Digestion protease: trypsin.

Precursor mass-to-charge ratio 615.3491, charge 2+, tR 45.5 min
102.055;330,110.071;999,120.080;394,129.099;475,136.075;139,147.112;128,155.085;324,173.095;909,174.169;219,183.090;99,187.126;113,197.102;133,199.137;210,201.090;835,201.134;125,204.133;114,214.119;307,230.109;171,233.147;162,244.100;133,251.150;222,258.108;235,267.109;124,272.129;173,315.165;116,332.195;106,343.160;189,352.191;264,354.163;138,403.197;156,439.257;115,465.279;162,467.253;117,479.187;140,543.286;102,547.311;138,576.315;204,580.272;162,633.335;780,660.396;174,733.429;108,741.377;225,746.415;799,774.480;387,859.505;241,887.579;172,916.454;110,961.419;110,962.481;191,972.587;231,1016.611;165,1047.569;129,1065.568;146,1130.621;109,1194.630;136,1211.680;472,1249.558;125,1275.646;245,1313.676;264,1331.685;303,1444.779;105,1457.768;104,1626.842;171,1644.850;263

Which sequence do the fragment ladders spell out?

The 2+ precursor at m/z 615.3491 corresponds to a neutral mass of 1228.684 Da.

The y ions, taken from the C-terminus, build up from water plus a proton (19.018):
y1 147.112: +128.094 = K
y2 204.133: +57.021 = G
y3 332.195: +128.062 = Q
y5 576.315: +244.120 = a gap that may be F + P, or L/I + M (this step gives no order)
y6 633.335: +57.020 = G
y7 746.415: +113.080 = L/I
y8 859.505: +113.090 = L/I
y9 972.587: +113.082 = L/I
The last y ion falls 257.10 short of MH+, which corresponds to a gap that may be A + W, or E + Q (this step gives no order)

Combined: <gap 257.10>LLLG<gap 244.120>QGK. These steps give only the mass of each gap. Leu and Ile weigh the same, so both are written L.

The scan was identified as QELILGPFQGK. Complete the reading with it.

257.10 = QE (calculated 257.101)
244.120 = PF (calculated 244.121)
Total: 1228.682 Da calculated, 1228.684 Da from the precursor.

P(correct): 99%
Ions assigned: 102.055 = immonium E | 120.080 = immonium F | 147.112 = y1 | 204.133 = y2 | 230.109 = a2 | 258.108 = b2 | 315.165 = y3-NH3 | 332.195 = y3 | 354.163 = b3-NH3 | 467.253 = b4-NH3 | 576.315 = y5 | 633.335 = y6 | 733.429 = b7-H2O | 746.415 = y7 | 859.505 = y8 | 972.587 = y9 | 1065.568 = b10-H2O